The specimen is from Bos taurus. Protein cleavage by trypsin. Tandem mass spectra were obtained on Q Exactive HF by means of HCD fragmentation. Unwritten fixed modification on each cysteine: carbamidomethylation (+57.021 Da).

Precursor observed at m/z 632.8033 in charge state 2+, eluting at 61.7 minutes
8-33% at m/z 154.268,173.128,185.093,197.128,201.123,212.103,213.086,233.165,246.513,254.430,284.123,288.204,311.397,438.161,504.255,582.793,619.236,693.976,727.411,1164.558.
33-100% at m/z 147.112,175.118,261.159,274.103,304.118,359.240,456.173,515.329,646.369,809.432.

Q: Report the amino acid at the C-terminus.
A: That is arginine (R).

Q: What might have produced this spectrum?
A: [Gln->pyro-Glu]-QATGDYMGVALR, probability 0.99

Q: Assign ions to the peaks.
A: y1 = 175.118 | y2 = 288.204 | y3 = 359.240 | y5 = 515.329 | y6 = 646.369 | y7 = 809.432 | b3 = 284.123 | b5 = 456.173 | b6 = 619.236 | b5-H2O = 438.161 | int. TGD = 274.103

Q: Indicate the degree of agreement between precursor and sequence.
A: The error is +0.2 ppm relative to the theoretical m/z of 632.8032.

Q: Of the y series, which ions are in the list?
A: y1, y2, y3, y5, y6 and y7.

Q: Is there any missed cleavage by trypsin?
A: Missed sites: 0.